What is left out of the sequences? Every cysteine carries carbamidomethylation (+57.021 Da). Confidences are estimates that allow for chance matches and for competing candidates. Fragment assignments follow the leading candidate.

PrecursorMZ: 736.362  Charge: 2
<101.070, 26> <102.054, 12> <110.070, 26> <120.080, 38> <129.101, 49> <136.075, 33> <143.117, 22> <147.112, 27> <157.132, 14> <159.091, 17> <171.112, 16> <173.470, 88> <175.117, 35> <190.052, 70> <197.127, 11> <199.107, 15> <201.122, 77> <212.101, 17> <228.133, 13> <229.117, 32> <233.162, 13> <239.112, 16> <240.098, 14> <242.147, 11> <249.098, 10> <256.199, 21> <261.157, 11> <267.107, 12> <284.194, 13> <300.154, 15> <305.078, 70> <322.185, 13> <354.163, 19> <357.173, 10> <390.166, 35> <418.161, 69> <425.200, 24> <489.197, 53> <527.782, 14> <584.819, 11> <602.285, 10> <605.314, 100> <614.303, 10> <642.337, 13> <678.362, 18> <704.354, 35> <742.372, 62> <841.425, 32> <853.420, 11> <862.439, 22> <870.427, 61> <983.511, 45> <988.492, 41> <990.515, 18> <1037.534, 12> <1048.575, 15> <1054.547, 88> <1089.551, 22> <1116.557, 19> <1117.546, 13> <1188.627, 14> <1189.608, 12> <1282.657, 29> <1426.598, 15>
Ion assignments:
175.117 → y1 +R
322.185 → y2 +F
605.314 → y4 +PW
742.372 → y5 +H
870.427 → y6 +Q
983.511 → y7 +I
1054.547 → y8 +A
527.782 → y8++
1282.657 → y10 +DI
190.052 → b1 +[Acetyl]-M[Oxidation]
305.078 → b2 +D
418.161 → b3 +I
489.197 → b4 +A
602.285 → b5 +I
354.163 → b3-CH4SO
425.200 → b7-H2O++
390.166 → a3
704.354 → p-CH4SO++
201.122 → internal-DI-CO
229.117 → internal-DI
242.147 → internal-IQ
300.154 → internal-DIA
101.070 → immonium Q
110.070 → immonium H
120.080 → immonium F
159.091 → immonium W
Proposed sequence: [Acetyl]-M[Oxidation]DIAIQHPWFR
Posterior probability: 99%
Other candidates: n/a
Observed mass: 1470.709 Da
Residues whose order the peaks leave open: P8-W9

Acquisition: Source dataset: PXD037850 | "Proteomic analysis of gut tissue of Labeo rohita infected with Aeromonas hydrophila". The specimen is from Labeo rohita. Sample conditions: material: intestine tissue; treatment: vehicle (PBS injection); time: 48 hours post infection. The proteins underwent trypsin digestion. Mass spectrometer: Orbitrap Fusion. Fragmentation method: HCD.